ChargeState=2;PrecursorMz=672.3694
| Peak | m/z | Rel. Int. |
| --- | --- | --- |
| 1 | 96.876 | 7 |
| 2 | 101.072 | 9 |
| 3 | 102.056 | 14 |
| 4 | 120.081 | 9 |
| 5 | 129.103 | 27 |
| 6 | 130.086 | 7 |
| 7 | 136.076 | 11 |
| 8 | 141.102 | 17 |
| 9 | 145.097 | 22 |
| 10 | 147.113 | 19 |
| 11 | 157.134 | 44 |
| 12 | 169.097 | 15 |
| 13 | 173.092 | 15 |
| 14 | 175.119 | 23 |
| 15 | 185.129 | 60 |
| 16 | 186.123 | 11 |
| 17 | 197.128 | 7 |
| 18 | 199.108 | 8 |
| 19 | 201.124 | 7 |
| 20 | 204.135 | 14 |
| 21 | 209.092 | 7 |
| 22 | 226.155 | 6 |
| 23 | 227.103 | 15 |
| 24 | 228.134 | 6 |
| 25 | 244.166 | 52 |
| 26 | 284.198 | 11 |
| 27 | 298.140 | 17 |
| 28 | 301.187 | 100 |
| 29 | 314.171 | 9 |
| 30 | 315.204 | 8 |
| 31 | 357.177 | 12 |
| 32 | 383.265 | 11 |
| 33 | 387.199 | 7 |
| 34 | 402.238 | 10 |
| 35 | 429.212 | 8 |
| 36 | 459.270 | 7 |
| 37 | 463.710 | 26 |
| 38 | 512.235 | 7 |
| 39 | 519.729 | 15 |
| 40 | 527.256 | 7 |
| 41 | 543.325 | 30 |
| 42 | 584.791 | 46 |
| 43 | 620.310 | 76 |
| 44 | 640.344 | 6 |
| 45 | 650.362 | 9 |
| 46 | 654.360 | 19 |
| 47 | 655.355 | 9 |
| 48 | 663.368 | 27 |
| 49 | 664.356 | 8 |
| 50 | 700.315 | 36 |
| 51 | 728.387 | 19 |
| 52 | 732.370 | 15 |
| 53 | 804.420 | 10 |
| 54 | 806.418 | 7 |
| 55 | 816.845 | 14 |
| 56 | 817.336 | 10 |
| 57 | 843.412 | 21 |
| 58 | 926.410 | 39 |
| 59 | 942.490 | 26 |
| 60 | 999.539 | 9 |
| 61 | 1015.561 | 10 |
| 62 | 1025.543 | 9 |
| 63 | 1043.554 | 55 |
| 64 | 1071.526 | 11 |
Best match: RTEPFTPLTPGK
Estimated probability: 99%
Modifications: none
Chemical formula: C61H98N16O18
Mass error: -0.2 ppm
Matched intensity: 28%
Cleavages seen: 6 of 11
Order not shown by the fragments: R1-E3, P4-T6, P7-L8
Matched peaks:
Imm-E	102.056
Imm-F	120.081
y1-H2O	129.103
y1-NH3	130.086
y1	147.113
y2-H2O	186.123
y2	204.135
y3	301.187
b3	387.199
y4	402.238
p-H2O^2+	663.368
b6	732.370
a9	1015.561
b9-H2O	1025.543
b9	1043.554

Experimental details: Recorded for this sample: organism: Synechococcus; treatment: cyanophage infection. Cleaved with trypsin. Mass spectrometer Q Exactive, fragmentation HCD.